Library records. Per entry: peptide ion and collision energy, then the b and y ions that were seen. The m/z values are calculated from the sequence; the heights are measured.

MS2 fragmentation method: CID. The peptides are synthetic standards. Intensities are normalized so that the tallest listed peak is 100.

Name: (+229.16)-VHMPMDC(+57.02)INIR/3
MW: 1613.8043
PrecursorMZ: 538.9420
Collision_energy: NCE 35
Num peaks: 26
175.119 1 y1
233.652 3 b2++
288.203 1 y2
299.173 6 b3++
329.239 3 b1
347.699 8 b4++
395.697 1 y6++
402.246 6 y3
413.219 7 b5++
461.218 2 y7++
466.298 34 b2
470.733 15 b6++
509.744 100 y8++
515.330 8 y4
550.748 4 b7++
575.264 16 y9++
597.338 51 b3
607.290 2 b8++
643.794 2 y10++
664.312 11 b9++
675.361 16 y5
720.854 2 b10++
790.388 17 y6
921.428 5 y7
940.458 1 b6
1018.481 9 y8

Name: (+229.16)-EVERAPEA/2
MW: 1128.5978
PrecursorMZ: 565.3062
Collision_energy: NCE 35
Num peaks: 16
219.098 1 y2
316.150 15 y3
359.213 12 b1
372.216 48 b4++
386.203 2 y7++
387.187 5 y4
407.735 19 b5++
456.261 8 b6++
458.281 10 b2
520.782 100 b7++
543.289 29 y5
587.324 18 b3
672.331 6 y6
743.425 6 b4
771.400 17 y7
814.462 4 b5

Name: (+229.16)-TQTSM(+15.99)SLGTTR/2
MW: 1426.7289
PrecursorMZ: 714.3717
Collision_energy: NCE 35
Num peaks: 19
276.167 16 y2
331.218 100 b1
377.214 11 y3
434.236 47 y4
459.276 63 b2
547.320 21 y5
560.324 58 b3
634.352 63 y6
647.356 74 b4
781.387 16 y7
794.392 37 b5
868.419 42 y8
881.424 16 b6
969.467 53 y9
994.508 79 b7
1051.529 32 b8
1097.526 74 y10
1152.577 32 b9
1253.625 47 b10

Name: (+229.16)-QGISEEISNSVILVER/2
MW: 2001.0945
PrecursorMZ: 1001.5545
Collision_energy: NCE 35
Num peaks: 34
304.162 2 y2
358.229 30 b1
403.230 7 y3
415.250 31 b2
465.274 1 y8++
516.314 15 y4
528.334 39 b3
615.366 21 b4
629.398 53 y5
694.375 4 y12++
728.466 16 y6
737.891 6 y13++
744.409 43 b5
794.433 3 y14++
815.499 20 y7
822.944 4 y15++
873.452 100 b6
929.541 22 y8
986.536 38 b7
1016.573 47 y9
1073.568 18 b8
1129.658 57 y10
1187.611 17 b9
1258.700 51 y11
1274.643 26 b10
1373.711 20 b11
1387.743 24 y12
1474.775 78 y13
1486.795 27 b12
1587.859 11 y14
1599.879 11 b13
1644.880 51 y15
1698.948 8 b14
1827.990 22 b15

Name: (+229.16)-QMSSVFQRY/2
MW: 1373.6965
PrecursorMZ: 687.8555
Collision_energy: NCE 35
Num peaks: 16
338.182 6 y2
358.229 48 b1
466.241 9 y3
489.269 27 b2
509.245 2 y8++
576.301 20 b3
597.319 100 b8++
613.309 17 y4
663.333 39 b4
712.378 7 y5
762.402 86 b5
799.410 19 y6
886.442 47 y7
909.470 60 b6
1017.482 76 y8
1037.529 37 b7

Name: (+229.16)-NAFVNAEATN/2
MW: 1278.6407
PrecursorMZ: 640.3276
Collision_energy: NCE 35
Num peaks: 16
234.108 19 y2
305.146 12 y3
344.213 8 b1
415.250 4 b2
434.188 12 y4
505.225 12 y5
562.319 35 b3
619.268 100 y6
661.387 35 b4
718.337 12 y7
775.430 19 b5
846.467 35 b6
865.405 12 y8
975.510 46 b7
1046.547 50 b8
1147.594 8 b9

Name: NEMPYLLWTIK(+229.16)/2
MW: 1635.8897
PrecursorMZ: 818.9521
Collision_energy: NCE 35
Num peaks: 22
244.093 5 b2
375.133 16 b3
376.276 45 y1
472.186 2 b4
489.360 32 y2
583.363 1 y7++
590.407 56 y3
631.889 59 y8++
635.249 4 b5
697.409 44 y9++
748.333 21 b6
761.931 3 y10++
776.487 100 y4
861.417 31 b7
889.571 48 y5
1002.655 16 y6
1047.497 20 b8
1148.544 14 b9
1165.718 4 y7
1261.629 14 b10
1262.771 70 y8
1393.812 5 y9

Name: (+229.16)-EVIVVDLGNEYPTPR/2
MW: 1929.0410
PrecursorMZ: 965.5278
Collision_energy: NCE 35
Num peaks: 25
359.213 29 b1
458.281 39 b2
470.272 8 y4
571.365 51 b3
630.815 1 y11++
633.336 37 y5
670.434 42 b4
762.378 5 y6
769.502 26 b5
876.421 6 y7
884.529 96 b6
933.442 43 y8
997.613 12 b7
1046.526 100 y9
1054.635 7 b8
1161.553 31 y10
1168.677 3 b9
1260.622 33 y11
1297.720 26 b10
1359.690 38 y12
1460.783 13 b11
1472.774 22 y13
1571.843 12 y14
1658.884 1 b13
1755.937 2 b14

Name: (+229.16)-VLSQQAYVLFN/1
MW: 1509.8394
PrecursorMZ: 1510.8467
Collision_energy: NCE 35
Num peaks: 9
442.323 1 b2
529.355 2 b3
657.413 5 b4
785.472 18 b5
856.509 25 b6
1019.572 57 b7
1118.641 100 b8
1231.725 90 b9
1378.793 69 b10

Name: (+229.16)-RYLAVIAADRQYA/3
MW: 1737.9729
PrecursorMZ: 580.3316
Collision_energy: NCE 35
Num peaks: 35
193.639 1 b1++
253.118 4 y2
275.171 4 b2++
326.656 2 y5++
331.713 2 b3++
362.175 2 y6++
367.232 18 b4++
381.177 2 y3
386.271 7 b1
397.693 4 y7++
416.766 31 b5++
454.235 5 y8++
473.308 53 b6++
503.769 23 y9++
508.826 61 b7++
537.278 34 y4
539.288 6 y10++
544.345 100 b8++
549.335 63 b2
601.858 57 b9++
652.305 11 y5
662.419 7 b3
677.362 4 y12++
679.909 18 b10++
723.342 40 y6
733.456 14 b4
743.938 8 b11++
794.379 61 y7
825.470 6 b12++
832.524 29 b5
907.463 20 y8
945.608 6 b6
1006.532 8 y9
1016.645 1 b7
1077.569 1 y10

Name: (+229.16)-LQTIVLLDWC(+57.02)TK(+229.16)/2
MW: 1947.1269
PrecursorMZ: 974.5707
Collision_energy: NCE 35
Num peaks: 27
343.254 14 b1
376.276 55 y1
471.313 18 b2
477.323 9 y2
572.361 32 b3
582.818 5 y7++
632.352 5 y8++
637.354 23 y3
685.445 30 b4
688.894 30 y9++
739.418 7 y10++
784.513 57 b5
803.447 5 y11++
823.433 100 y4
897.597 64 b6
938.460 80 y5
1010.681 34 b7
1051.544 32 y6
1125.708 80 b8
1164.628 39 y7
1263.697 59 y8
1311.787 5 b9
1376.781 9 y9
1471.818 7 b10
1477.829 11 y10
1572.866 16 b11
1605.887 11 y11

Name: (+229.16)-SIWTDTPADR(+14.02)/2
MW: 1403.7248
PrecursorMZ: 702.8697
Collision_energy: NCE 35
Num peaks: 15
287.153 1 y5++
317.202 10 b1
430.286 13 b2
472.251 6 y4
573.299 79 y5
616.366 10 b3
688.326 6 y6
717.413 5 b4
789.374 9 y7
832.440 100 b5
933.488 15 b6
975.453 18 y8
1088.537 7 y9
1101.578 3 b8
1216.605 27 b9